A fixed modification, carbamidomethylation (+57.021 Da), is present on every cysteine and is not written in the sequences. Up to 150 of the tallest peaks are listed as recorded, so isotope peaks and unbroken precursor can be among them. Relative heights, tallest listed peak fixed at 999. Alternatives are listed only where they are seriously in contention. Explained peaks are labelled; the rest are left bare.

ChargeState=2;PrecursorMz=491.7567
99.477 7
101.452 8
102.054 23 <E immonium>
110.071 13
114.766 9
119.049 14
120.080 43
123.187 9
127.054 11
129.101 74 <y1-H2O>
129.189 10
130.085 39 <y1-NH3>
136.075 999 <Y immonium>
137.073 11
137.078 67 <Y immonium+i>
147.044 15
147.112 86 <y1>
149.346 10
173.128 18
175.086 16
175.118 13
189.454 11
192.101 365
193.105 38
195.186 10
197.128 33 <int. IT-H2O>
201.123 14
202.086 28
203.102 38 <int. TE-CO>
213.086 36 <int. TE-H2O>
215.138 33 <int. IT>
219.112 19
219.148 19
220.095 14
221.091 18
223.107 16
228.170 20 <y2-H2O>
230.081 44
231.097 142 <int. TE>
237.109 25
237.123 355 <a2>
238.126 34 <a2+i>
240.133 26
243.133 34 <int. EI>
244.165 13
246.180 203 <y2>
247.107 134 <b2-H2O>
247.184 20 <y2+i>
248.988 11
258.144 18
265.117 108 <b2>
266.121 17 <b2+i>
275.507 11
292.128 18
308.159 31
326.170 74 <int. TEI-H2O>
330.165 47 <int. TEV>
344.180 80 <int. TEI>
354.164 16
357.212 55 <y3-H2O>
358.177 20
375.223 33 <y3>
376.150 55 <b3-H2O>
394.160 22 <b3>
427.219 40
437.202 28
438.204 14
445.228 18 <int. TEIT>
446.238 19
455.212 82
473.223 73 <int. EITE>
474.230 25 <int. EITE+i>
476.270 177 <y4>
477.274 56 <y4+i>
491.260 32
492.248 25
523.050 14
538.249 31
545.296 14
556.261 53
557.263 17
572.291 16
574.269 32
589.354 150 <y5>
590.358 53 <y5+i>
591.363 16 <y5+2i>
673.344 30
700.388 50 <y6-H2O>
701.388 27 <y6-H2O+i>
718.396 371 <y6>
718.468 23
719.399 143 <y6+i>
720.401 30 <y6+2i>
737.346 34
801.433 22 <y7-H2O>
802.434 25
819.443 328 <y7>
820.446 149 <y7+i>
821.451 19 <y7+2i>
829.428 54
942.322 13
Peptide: YTEITEVK
How sure: 99%
Competing matches: none
Monoisotopic mass: 981.5019 Da
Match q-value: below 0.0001
Observed mass: 981.499 Da
Order not fixed by the main ion series: none

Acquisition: The specimen is from Flavobacterium johnsoniae UW101. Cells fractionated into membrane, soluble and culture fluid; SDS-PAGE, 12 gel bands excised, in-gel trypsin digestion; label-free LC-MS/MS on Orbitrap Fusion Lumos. Conditions of this sample: strain: UW101; extract: SDS-PAGE gel bands, trypsin digest. The proteins underwent trypsin digestion. Run on Orbitrap Fusion Lumos.